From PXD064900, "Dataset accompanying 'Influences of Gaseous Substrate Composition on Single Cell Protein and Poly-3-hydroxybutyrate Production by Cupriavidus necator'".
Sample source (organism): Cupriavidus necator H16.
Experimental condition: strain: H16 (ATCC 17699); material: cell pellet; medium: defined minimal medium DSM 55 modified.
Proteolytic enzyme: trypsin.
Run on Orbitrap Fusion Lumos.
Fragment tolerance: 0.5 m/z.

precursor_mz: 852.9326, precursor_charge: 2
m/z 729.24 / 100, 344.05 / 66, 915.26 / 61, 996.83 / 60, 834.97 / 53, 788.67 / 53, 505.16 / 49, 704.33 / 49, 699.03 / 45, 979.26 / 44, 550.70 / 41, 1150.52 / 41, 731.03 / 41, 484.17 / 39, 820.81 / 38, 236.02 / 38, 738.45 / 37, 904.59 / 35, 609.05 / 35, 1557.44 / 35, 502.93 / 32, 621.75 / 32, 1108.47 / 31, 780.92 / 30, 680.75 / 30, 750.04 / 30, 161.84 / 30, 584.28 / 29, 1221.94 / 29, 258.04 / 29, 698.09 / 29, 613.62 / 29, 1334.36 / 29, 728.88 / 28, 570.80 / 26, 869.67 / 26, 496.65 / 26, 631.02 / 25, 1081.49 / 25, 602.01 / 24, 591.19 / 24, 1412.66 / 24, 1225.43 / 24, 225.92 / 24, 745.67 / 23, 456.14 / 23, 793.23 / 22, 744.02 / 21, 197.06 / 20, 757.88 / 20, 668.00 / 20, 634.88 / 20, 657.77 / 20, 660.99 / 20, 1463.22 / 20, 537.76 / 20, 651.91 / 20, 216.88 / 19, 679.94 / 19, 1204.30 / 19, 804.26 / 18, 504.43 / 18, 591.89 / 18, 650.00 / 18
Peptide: LAGELLEASEGRGGAM[+15.9949]K
Confidence in the match: 90%
Modifications: oxidation on M16
Calculated mass: 1703.8512 Da
Matched intensity: 10%
Cleavages seen: 4 of 16
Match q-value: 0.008
From protein: Small ribosomal subunit protein uS7 (rpsG, Q0K610)
Residues the ladder does not order: L1-E4, A8-K17
Explained peaks: 456.14 is a5; 484.17 is b5; 668.00 is y13++; 804.26 is y8-NH3; 979.26 is y10; 1108.47 is y11; 1334.36 is y13